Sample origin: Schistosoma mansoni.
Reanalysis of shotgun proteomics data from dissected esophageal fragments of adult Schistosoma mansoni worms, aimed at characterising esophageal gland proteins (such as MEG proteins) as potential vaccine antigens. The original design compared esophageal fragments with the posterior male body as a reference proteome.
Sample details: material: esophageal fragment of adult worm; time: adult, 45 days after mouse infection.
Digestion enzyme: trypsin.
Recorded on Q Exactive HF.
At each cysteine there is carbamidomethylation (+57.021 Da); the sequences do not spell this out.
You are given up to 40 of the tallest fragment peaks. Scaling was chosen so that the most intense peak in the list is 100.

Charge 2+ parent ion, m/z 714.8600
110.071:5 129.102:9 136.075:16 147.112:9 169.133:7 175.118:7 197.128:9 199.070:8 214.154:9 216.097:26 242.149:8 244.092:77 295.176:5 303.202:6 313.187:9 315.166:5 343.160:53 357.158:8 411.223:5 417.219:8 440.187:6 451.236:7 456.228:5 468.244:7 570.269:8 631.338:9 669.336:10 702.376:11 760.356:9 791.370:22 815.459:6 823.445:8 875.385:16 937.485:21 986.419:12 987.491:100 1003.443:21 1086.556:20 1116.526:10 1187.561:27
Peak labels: 1187.561 -> y10, 1003.443 -> y8, 875.385 -> y7, 986.419 -> y8-NH3, 1116.526 -> y9, 214.154 -> a2, 760.356 -> y6, 313.187 -> b3, 242.149 -> b2, 417.219 -> y3, 175.118 -> y1, 295.176 -> b3-H2O
Peptide call: QLAIQDLDDNQR, 90%
Modifications: none
Mass error: +3.5 ppm
Intensity explained: 22%
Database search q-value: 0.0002
Precursor neutral mass: 1427.705 Da